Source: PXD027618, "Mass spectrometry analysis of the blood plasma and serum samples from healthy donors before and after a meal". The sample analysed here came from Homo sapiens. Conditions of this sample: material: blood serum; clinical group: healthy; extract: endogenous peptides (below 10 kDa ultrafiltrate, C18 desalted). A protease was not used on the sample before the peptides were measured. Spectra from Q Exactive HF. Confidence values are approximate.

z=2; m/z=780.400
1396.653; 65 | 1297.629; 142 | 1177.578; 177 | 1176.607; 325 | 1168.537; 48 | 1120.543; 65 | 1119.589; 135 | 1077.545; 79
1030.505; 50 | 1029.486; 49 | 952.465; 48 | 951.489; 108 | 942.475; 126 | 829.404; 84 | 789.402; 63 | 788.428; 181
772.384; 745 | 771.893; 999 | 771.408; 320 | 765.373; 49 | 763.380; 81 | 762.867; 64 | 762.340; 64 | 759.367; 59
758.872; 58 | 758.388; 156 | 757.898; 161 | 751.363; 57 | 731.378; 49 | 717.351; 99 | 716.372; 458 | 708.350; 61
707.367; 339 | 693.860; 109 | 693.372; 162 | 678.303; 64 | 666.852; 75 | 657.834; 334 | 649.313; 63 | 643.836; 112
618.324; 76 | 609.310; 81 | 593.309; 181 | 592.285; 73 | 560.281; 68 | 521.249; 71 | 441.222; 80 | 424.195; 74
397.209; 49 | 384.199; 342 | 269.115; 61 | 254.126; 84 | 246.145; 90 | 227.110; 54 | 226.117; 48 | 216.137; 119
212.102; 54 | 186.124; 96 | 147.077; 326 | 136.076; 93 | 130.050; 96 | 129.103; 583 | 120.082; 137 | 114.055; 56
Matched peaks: y1 147.077; y2 246.145; y5 618.324; y7 788.428; y8 951.489; y10 1119.589; y11 1176.607; y12^2 666.852; b1 114.055; b3 384.199; b4 441.222; b6 609.310; b7 772.384; b8 829.404; b9 942.475; b11^2 593.309; b12^2 657.834; b13^2 707.367; y1-NH3 130.050; b4-NH3 424.195; b5-NH3 521.249; b6-NH3 592.285; b12-NH3 1297.629; b12-NH3^2 649.313; parent-H2O^2 771.408; parent-NH3^2 771.893; internal-GPA 226.117; imm Y 136.076
Candidate: (+42.01)-ANRGPAYGLSREVQ
Match probability: 0.99
Runners-up: -
Molecular formula: C66H106N22O22 | Measured neutral mass: 1558.785 Da | Order not shown by the fragments: P5-A6, S10-R11